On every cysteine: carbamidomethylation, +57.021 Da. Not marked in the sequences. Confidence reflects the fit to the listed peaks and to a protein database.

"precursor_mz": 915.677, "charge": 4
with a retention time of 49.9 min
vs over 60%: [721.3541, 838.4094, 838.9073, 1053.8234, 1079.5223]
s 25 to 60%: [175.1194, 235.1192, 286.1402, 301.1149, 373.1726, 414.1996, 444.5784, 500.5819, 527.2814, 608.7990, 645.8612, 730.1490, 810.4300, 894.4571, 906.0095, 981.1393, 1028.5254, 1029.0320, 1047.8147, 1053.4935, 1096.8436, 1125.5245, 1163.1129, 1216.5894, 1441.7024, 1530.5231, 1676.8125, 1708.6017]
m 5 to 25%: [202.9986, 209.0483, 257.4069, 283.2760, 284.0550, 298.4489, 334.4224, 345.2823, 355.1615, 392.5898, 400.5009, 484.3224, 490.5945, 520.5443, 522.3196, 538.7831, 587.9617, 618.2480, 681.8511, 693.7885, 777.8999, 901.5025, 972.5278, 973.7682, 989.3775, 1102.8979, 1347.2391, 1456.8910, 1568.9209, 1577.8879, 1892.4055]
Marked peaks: 175.1194 y1 +R | 810.4300 y7 | 1079.5223 y10 +PGD | 1216.5894 y11 +H | 608.7990 y11++ | 1441.7024 y13 +PQ | 721.3541 y13++ | 838.4094 y15++ +PH | 1028.5254 y19++ | 981.1393 y27+++ | 1053.4935 y29+++ +GC | 286.1402 b3 +GDL | 373.1726 b4 +S | 355.1615 b4-H2O | 838.9073 y15++ M+1 | 1029.0320 y19++ M+1 | 1053.8234 y29+++ M+1
Rank 1: GDLSQGCESTGPHYNPLAVPHPQHPGDFGNFAVR via the M+1 peak
Match confidence: 0.70
Next best: GDLSQGCESTGPHYN[+0.9840]PLAVPHPQHPGDFGNFAVR, 0.10; GDLSQ[+0.9840]GCESTGPHYNPLAVPHPQHPGDFGNFAVR, 0.05
Protein: Extracellular superoxide dismutase [Cu-Zn] (SOD3, P08294)
Location: 119-152
Species: Homo sapiens
Precursor neutral mass: 3658.679 Da (M+1 peak)

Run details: The sample originates from Homo sapiens. Sample details: clinical group: histologically normal; time: adult; material: esophagus; extract: basic reversed-phase peptide fractionation; method: basic reversed-phase fractionation, LTQ Orbitrap Elite; fraction: 15. How were the ions fragmented? By HCD.